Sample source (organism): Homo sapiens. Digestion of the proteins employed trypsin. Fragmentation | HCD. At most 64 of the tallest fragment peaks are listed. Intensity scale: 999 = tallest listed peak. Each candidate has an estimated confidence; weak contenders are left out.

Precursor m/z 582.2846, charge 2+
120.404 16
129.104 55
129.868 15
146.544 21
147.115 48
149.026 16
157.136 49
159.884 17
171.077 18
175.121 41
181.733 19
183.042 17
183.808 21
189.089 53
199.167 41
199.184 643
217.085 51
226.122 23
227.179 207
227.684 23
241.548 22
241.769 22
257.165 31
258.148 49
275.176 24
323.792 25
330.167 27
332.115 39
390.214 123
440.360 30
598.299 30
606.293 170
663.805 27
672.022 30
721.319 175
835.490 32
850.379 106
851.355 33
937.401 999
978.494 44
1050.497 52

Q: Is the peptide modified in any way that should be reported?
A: No modifications to list.

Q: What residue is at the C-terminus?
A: The residue is arginine (R).

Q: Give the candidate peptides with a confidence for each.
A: LLSEDTDSQR
Confidence: 99%

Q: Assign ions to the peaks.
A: y1+ at 175.121, internal-SE-CO at 189.089, a2+ at 199.184, internal-SE at 217.085, b2+ at 227.179, internal-SED at 332.115, y3+ at 390.214, y5+ at 606.293, y6+ at 721.319, y8+ at 937.401, y9+ at 1050.497

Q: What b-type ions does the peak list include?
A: b2.

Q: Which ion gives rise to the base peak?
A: m/z 937.401 represents y8+, namely the last 8 residues (SEDTDSQR), charge 1+.